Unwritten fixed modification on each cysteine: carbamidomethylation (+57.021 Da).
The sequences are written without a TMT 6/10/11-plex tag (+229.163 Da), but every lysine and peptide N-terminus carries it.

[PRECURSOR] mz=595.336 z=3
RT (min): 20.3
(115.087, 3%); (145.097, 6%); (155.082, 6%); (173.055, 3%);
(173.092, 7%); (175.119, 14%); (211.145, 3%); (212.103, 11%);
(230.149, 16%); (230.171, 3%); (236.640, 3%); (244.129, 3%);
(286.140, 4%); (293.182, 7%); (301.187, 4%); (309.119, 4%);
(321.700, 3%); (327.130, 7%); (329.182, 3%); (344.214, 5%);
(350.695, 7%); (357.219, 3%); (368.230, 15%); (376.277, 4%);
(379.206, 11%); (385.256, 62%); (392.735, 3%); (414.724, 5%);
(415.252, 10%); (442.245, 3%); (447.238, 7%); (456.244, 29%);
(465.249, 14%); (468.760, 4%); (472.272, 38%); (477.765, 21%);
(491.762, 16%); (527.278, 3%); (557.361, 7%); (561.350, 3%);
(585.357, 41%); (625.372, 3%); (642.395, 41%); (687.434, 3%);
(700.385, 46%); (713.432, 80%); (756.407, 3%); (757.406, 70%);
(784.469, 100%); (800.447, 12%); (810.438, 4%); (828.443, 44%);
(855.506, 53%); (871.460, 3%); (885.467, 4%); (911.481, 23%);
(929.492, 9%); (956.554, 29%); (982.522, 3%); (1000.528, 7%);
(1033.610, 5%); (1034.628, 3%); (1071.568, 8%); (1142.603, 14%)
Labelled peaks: -
Best match: no peptide assigned
Precursor neutral mass: 1782.986 Da

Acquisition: In terms of species, the sample is from Chlamydomonas reinhardtii. Sample details: material: extracellular vesicles from culture medium. enzyme=trypsin. The peptide ions were fragmented by HCD; the mass spectrometer was Orbitrap Fusion.